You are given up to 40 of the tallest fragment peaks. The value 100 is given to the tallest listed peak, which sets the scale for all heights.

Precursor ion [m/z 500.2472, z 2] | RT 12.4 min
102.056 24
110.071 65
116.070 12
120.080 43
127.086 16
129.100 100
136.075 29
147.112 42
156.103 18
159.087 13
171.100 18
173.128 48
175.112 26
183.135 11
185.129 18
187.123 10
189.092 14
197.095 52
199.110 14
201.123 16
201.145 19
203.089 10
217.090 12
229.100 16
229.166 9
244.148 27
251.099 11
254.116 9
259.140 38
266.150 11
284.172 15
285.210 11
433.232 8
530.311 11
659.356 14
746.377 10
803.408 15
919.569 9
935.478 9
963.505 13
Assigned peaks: immonium E (102.056) | immonium H (110.071) | immonium F (120.080) | y1 (147.112) | b2 (197.095) | b3 (254.116) | y2 (284.172) | y4 (530.311) | y5 (659.356) | y6 (746.377) | y7 (803.408)
Match: VN(-nh3)GSEFVHK
ID confidence: 0.75
Other possibilities: something unlisted (0.25)
Neutral mass: 998.480 Da

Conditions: Protease for the digest: trypsin.